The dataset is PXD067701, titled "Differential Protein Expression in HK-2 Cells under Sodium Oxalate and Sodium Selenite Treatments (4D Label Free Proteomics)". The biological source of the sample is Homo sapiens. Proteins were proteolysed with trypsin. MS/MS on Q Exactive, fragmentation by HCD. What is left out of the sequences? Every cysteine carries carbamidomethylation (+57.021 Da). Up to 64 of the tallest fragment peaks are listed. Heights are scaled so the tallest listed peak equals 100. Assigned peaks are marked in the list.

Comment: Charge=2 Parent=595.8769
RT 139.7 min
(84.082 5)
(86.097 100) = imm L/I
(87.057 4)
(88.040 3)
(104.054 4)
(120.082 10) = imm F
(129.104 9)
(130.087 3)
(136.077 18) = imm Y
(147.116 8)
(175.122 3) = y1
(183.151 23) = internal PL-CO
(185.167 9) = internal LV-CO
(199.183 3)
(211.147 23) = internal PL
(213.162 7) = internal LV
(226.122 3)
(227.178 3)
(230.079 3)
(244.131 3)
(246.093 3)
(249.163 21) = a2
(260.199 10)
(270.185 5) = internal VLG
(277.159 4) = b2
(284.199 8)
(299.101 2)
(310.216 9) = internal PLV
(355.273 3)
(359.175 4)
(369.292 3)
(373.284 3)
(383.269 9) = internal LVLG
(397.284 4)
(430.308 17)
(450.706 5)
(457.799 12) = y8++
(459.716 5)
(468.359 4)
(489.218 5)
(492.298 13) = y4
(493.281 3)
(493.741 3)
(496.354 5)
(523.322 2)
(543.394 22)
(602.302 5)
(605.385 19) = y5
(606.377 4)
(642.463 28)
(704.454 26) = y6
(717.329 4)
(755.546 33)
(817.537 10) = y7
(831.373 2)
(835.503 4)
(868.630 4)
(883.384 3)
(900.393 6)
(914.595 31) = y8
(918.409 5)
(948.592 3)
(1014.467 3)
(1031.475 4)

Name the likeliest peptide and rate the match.
  LYPLVLGFLR - 99%

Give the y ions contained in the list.
y1, y4, y5, y6, y7 and y8.

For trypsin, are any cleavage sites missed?
Zero.

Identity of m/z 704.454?
The peak at m/z 704.454 belongs to y6, i.e. the last 6 residues (VLGFLR), charge 1+.